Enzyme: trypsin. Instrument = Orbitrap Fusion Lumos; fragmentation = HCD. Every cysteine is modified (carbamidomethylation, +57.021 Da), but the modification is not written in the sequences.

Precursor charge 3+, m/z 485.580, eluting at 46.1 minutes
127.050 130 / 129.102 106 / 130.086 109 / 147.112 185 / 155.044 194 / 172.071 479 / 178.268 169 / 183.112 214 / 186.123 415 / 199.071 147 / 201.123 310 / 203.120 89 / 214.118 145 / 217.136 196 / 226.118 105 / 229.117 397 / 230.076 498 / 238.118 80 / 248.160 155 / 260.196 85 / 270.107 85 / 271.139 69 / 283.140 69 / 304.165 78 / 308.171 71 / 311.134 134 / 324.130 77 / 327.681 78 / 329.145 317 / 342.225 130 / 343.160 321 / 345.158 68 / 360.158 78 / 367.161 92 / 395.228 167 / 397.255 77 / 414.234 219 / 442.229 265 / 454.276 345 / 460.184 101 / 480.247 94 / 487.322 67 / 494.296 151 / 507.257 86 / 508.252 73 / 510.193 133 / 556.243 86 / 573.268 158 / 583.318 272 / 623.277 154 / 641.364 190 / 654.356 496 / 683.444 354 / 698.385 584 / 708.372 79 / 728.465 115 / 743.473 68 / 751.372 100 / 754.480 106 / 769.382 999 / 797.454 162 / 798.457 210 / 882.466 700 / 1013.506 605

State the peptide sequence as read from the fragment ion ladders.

A neutral mass of 1453.718 Da follows from the precursor at m/z 485.580 with charge 3+.

y series read C-terminus first; origin at water plus a proton (19.018):
y1 147.112: +128.094 = K
y2 260.196: +113.084 = L/I
y3 397.255: +137.059 = H
y4 454.276: +57.021 = G
y5 583.318: +129.042 = E
y6 654.356: +71.038 = A
y7 769.382: +115.026 = D
y8 882.466: +113.084 = L/I
y9 1013.506: +131.040 = M
Delta (MH+ - last y): 441.22 = residues not identified by this step

The b series is read from the N-terminus and starts from a proton (1.007):
b2 229.117: +228.110 = possibly D + L/I, or E + V, or M + P (order not shown)
b3 343.160: +114.043 = N
b4 442.229: +99.069 = V
b5 573.268: +131.039 = M

So far the sequence reads <gap 228.110>NVMLDAEGHLK, with masses in place of the unread parts. L stands for leucine or isoleucine, which have the same mass.

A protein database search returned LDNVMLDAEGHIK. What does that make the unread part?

Gap 228.110 -> LD (228.111)
Peptide mass: 1453.724 Da (calculated).

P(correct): 99%
Fragment annotation: {"129.102": "y1-H2O", "130.086": "y1-NH3", "147.112": "y1", "186.123": "internal NV-CO", "201.123": "a2", "214.118": "internal NV", "229.117": "b2", "230.076": "internal DN", "260.196": "y2", "308.171": "internal GHI", "324.130": "internal EGH", "327.681": "y6++", "329.145": "internal DNV", "343.160": "b3", "345.158": "internal NVM", "360.158": "internal MLD", "397.255": "y3", "414.234": "a4", "442.229": "b4", "454.276": "y4", "460.184": "internal DNVM", "507.257": "y9++", "556.243": "b5-NH3", "573.268": "b5", "583.318": "y5", "654.356": "y6", "751.372": "y7-H2O", "769.382": "y7", "882.466": "y8", "1013.506": "y9"}
Further peaks fit a co-eluting peptide: GNVGFVFTK [z=2] - b2 172.071, y2 248.160, b3 271.139, y3 395.228, y4 494.296, y5 641.364, y6 698.385, y7 797.454